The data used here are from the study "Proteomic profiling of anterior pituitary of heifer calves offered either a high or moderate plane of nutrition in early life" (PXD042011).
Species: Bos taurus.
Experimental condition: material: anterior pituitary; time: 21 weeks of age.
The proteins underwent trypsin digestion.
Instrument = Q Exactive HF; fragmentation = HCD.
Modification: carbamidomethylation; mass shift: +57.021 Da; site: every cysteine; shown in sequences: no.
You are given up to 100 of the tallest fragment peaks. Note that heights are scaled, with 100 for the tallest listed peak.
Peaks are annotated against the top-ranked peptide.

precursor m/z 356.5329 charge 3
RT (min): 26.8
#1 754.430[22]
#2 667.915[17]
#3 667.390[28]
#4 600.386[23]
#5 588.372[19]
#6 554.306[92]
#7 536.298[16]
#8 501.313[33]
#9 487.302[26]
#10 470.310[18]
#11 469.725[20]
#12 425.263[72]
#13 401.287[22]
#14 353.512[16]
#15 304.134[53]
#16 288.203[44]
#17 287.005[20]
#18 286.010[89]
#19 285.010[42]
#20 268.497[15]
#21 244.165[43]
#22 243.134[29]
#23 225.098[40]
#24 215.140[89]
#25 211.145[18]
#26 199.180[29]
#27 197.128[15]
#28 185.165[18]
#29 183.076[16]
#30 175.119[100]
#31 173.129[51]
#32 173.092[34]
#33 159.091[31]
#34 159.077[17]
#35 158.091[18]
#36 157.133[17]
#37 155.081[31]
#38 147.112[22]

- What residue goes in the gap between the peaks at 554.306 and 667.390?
  Observed difference: 113.084. Matching residue: leucine or isoleucine (L/I). Residue mass: 113.084.

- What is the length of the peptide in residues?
  9 residues long.

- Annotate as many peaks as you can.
  175.119: y1 +R
288.203: y2 +L
425.263: y3 +H
554.306: y4 +E
667.390: y5 +I
243.134: b2 +LE
158.091: y1-NH3
536.298: y4-H2O
215.140: a2

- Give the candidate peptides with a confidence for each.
  * LEASIEHLR (firm, 99%)